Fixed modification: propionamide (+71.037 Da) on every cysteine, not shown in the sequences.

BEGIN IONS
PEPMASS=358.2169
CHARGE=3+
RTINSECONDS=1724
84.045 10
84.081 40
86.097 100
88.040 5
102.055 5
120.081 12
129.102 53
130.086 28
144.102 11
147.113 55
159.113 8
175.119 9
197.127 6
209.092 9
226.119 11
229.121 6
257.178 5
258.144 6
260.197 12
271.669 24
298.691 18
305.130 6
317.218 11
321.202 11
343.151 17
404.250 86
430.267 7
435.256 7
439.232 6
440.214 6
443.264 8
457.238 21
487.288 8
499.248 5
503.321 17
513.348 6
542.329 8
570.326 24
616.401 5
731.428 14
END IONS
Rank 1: VNKDIVSGLK - 99%
Mods: none
Chemical formula: C47H85N13O15
Error: +0.1 ppm
Bond coverage: 9 of 9
Observed mass: 1071.629 Da
Residues the ladder does not order: none
Peak assignments: 84.081 [immonium K-NH3] | 86.097 [immonium L/I] | 88.040 [immonium D] | 129.102 [y1-H2O] | 130.086 [y1-NH3] | 147.113 [y1] | 159.113 [y3 2+] | 229.121 [b4 2+] | 258.144 [int. SGL] | 260.197 [y2] | 317.218 [y3] | 404.250 [y4] | 430.267 [y8 2+] | 439.232 [b4-H2O] | 440.214 [b4-NH3] | 457.238 [b4] | 487.288 [y9 2+] | 503.321 [y5] | 542.329 [a5] | 570.326 [b5] | 616.401 [y6] | 731.428 [y7]

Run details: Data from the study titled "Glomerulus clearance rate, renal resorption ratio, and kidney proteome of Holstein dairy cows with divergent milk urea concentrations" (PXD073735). This one is from Bos taurus. Digestion protease: trypsin. Acquired on Q Exactive HF.